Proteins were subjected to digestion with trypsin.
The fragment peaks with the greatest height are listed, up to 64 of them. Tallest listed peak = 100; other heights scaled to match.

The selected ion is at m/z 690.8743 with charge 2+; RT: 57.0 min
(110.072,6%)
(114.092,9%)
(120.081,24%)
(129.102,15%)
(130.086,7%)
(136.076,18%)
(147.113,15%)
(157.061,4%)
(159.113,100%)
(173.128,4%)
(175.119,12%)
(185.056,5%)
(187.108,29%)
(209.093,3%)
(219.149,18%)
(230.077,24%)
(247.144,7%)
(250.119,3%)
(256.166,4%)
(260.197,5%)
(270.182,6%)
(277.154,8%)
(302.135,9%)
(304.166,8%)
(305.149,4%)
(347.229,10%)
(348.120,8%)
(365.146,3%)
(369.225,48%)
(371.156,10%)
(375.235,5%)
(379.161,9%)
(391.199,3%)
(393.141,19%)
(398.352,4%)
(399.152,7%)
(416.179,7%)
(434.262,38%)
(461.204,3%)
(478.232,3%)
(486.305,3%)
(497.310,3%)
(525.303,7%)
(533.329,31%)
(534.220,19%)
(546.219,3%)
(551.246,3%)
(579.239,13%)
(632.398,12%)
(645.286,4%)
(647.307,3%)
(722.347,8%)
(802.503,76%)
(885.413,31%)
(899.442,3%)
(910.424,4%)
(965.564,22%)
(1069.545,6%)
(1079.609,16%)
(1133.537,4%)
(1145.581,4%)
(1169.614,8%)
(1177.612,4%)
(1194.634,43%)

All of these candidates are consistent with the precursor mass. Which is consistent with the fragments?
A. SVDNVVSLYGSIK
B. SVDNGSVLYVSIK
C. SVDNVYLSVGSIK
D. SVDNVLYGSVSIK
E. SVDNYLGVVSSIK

Candidate E: SVDNYLGVVSSIK. Tally of matched b and y ions: 9 for A, 9 for B, 9 for C, 10 for D and 14 for E.

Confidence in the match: 99%
Peak assignments: 147.113: y(1), 260.197: y(2), 347.229: y(3), 434.262: y(4), 533.329: y(5), 632.398: y(6), 802.503: y(8), 965.564: y(9), 1079.609: y(10), 1194.634: y(11), 187.108: b(2), 302.135: b(3), 416.179: b(4), 579.239: b(5), 129.102: y(1)-H2O, 130.086: y(1)-NH3, 1177.612: y(11)-NH3, 399.152: b(4)-NH3, 159.113: a(2), 551.246: a(5), 230.077: int(DN), 256.166: int(GVV), 270.182: int(LGV), 277.154: int(YL), 391.199: int(NYL), 393.141: int(DNY), 136.076: imm(Y)